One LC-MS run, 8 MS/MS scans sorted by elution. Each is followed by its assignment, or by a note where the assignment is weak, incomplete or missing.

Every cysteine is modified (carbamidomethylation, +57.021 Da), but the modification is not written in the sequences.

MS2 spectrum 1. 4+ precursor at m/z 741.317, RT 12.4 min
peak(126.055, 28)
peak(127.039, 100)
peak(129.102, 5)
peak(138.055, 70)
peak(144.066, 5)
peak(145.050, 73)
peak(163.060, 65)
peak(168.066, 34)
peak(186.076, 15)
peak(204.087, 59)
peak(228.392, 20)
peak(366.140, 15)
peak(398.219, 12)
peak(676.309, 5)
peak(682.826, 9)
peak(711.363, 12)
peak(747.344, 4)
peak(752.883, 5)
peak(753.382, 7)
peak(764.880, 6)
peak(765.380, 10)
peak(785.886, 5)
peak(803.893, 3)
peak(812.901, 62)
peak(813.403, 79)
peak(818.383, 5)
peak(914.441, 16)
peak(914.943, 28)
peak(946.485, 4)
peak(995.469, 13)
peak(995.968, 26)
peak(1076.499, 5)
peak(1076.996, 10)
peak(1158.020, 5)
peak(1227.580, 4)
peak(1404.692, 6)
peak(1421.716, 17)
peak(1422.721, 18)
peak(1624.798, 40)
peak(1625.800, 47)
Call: LFHYDAAKN[Glycan:HexNAc2Hex7]QSK [90%]
Intensity explained: 64% | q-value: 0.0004
Fragment annotation: 398.219 = b(3), 676.309 = b(5), 747.344 = b(6), 818.383 = b(7), 946.485 = b(8), 129.102 = y(1)-H2O, 138.055 = HexNAc fragment oxonium, 144.066 = HexNAc fragment oxonium, 168.066 = HexNAc-2H2O oxonium, 186.076 = HexNAc-H2O oxonium, 204.087 = HexNAc oxonium, 366.140 = HexHexNAc oxonium, 711.363 = Y0^2, 812.901 = Y1^2, 914.441 = Y2^2, 995.469 = Y3^2, 1076.499 = Y4^2, 1421.716 = Y0, 1624.798 = Y1, 813.403 = Y1^2 iso1, 914.943 = Y2^2 iso1, 995.968 = Y3^2 iso1, 1076.996 = Y4^2 iso1, 1422.721 = Y0 iso1, 1625.800 = Y1 iso1

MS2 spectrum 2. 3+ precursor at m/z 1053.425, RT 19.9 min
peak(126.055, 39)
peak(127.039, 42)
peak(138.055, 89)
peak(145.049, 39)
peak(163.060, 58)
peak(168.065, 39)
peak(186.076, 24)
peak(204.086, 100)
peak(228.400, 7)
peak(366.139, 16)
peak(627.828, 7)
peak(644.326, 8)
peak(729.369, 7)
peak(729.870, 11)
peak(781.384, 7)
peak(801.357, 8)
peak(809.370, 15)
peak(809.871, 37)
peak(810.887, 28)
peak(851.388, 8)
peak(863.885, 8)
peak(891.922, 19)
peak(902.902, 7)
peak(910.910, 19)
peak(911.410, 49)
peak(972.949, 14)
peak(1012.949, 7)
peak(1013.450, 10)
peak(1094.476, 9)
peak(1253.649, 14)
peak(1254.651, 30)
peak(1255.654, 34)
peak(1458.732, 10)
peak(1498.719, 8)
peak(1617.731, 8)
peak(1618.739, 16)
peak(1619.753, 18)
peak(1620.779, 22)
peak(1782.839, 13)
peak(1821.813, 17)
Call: unknown

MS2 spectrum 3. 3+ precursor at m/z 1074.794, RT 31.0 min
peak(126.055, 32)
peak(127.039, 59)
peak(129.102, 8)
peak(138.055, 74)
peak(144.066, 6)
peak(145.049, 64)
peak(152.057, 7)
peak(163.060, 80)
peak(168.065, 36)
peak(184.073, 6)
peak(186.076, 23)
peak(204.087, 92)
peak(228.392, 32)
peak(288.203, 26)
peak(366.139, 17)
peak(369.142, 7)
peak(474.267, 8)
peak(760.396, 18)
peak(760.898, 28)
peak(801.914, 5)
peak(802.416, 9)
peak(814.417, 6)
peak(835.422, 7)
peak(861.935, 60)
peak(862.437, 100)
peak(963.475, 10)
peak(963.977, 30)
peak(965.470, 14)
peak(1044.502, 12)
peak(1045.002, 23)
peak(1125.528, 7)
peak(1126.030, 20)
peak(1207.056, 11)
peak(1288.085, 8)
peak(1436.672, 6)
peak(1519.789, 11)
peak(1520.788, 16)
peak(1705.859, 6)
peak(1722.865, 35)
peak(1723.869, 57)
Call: KAAAN[Glycan:HexNAc2Hex8]VTQFDADLR [90%]
Intensity explained: 63% | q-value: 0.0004
Fragment annotation: 288.203 = y(2), 474.267 = y(4), 965.470 = y(8), 138.055 = HexNAc fragment oxonium, 144.066 = HexNAc fragment oxonium, 168.065 = HexNAc-2H2O oxonium, 186.076 = HexNAc-H2O oxonium, 204.087 = HexNAc oxonium, 366.139 = HexHexNAc oxonium, 760.396 = Y0^2, 861.935 = Y1^2, 963.475 = Y2^2, 1044.502 = Y3^2, 1125.528 = Y4^2, 1519.789 = Y0, 1722.865 = Y1, 760.898 = Y0^2 iso1, 862.437 = Y1^2 iso1, 1045.002 = Y3^2 iso1, 1520.788 = Y0 iso1, 1723.869 = Y1 iso1

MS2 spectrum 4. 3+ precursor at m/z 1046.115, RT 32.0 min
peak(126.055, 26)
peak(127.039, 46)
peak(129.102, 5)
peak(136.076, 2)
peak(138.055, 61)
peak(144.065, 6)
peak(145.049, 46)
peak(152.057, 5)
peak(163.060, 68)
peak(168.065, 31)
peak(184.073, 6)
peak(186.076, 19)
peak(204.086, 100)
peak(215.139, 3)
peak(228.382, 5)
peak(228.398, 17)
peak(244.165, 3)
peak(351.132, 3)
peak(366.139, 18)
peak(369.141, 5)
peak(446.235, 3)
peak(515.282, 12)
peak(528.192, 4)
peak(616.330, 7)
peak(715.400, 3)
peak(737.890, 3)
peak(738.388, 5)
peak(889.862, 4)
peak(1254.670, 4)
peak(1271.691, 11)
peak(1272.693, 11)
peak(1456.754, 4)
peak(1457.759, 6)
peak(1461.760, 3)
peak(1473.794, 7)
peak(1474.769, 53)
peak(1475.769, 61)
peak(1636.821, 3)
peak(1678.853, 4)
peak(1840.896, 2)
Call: EISLN[Glycan:HexNAc2Hex9]VTPSSPK [90%]
Intensity explained: 60% | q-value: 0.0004
Fragment annotation: 244.165 = y(2), 515.282 = y(5), 616.330 = y(6), 715.400 = y(7), 129.102 = y(1)-H2O, 215.139 = a(2), 138.055 = HexNAc fragment oxonium, 144.065 = HexNAc fragment oxonium, 168.065 = HexNAc-2H2O oxonium, 186.076 = HexNAc-H2O oxonium, 204.086 = HexNAc oxonium, 366.139 = HexHexNAc oxonium, 528.192 = Hex2HexNAc oxonium, 737.890 = Y1^2, 1271.691 = Y0, 1474.769 = Y1, 1272.693 = Y0 iso1, 1475.769 = Y1 iso1

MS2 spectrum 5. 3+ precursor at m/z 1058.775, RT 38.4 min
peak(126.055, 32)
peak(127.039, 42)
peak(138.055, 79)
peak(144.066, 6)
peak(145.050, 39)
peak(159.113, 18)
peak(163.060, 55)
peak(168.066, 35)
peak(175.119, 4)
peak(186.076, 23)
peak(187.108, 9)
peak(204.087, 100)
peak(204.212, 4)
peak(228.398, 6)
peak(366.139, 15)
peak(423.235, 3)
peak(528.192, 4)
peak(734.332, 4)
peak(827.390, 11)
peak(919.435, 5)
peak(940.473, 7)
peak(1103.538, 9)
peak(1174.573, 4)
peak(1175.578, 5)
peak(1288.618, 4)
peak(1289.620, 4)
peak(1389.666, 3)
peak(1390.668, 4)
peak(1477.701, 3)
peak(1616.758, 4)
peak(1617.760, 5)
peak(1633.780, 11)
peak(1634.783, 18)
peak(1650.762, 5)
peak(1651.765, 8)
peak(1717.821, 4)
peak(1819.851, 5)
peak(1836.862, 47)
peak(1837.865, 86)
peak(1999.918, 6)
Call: SVSSSTNAYISN[Glycan:HexNAc2Hex7]FTR [90%]
Intensity explained: 63% | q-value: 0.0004
Fragment annotation: 175.119 = y(1), 423.235 = y(3), 187.108 = b(2), 734.332 = b(8), 159.113 = a(2), 138.055 = HexNAc fragment oxonium, 144.066 = HexNAc fragment oxonium, 168.066 = HexNAc-2H2O oxonium, 186.076 = HexNAc-H2O oxonium, 204.087 = HexNAc oxonium, 366.139 = HexHexNAc oxonium, 528.192 = Hex2HexNAc oxonium, 1633.780 = Y0, 1836.862 = Y1, 1634.783 = Y0 iso1, 1837.865 = Y1 iso1

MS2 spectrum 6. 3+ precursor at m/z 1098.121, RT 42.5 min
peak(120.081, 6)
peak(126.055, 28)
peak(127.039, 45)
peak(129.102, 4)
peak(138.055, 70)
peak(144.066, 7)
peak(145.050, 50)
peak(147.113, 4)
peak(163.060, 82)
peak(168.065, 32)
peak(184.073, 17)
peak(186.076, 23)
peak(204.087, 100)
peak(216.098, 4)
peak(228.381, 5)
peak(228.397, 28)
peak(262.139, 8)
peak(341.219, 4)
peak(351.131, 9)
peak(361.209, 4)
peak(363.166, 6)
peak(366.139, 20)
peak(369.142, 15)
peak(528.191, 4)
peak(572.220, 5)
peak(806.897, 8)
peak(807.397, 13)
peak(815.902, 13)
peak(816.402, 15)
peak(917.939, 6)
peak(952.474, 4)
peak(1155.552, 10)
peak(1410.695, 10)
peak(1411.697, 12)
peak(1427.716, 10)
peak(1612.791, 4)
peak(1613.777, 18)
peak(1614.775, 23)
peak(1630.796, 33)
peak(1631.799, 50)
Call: QSFIGGN[Glycan:HexNAc2Hex9]YSLVDK [90%]
Intensity explained: 52% | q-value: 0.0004
Fragment annotation: 147.113 = y(1), 262.139 = y(2), 361.209 = y(3), 952.474 = y(9), 216.098 = b(2), 363.166 = b(3), 129.102 = y(1)-H2O, 138.055 = HexNAc fragment oxonium, 144.066 = HexNAc fragment oxonium, 168.065 = HexNAc-2H2O oxonium, 186.076 = HexNAc-H2O oxonium, 204.087 = HexNAc oxonium, 366.139 = HexHexNAc oxonium, 528.191 = Hex2HexNAc oxonium, 815.902 = Y1^2, 1427.716 = Y0, 1630.796 = Y1, 120.081 = imm F, 816.402 = Y1^2 iso1, 1631.799 = Y1 iso1

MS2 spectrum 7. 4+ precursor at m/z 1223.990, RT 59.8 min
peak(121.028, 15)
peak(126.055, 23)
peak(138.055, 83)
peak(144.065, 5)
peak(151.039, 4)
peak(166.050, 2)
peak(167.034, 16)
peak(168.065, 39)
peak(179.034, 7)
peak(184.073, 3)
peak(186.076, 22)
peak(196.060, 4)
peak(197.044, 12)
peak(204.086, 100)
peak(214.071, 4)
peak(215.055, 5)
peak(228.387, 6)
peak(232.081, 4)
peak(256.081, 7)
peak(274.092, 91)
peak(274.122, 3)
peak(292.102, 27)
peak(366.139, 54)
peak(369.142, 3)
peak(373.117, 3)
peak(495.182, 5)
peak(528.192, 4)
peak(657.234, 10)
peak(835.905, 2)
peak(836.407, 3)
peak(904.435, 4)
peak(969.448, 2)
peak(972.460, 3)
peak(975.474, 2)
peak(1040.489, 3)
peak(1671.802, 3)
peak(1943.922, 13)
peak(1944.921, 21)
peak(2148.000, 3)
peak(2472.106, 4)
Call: unknown

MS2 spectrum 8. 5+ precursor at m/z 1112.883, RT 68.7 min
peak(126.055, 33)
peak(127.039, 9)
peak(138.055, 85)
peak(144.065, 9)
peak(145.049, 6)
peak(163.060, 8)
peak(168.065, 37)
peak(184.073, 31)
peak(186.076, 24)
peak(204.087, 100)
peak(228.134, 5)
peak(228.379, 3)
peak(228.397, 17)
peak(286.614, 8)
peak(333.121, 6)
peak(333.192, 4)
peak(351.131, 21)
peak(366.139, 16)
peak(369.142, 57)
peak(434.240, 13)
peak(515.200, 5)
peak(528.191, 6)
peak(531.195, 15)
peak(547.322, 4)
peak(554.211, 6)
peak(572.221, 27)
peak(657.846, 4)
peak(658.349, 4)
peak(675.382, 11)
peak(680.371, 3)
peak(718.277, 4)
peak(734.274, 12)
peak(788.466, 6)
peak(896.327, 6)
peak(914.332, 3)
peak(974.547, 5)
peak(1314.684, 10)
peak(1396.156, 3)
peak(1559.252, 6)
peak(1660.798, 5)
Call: not identified

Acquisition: The study's record names Spodoptera frugiperda and Trichoplusia ni. The sample: strain: Sf9; material: whole cell lysate; medium: IPL-41 medium without additives; time: 4 days; extract: tryptic glycopeptides, IP-HILIC enriched; fraction: IP-HILIC fraction 37. Proteins were proteolysed with trypsin. Instrument: Orbitrap Exploris 480.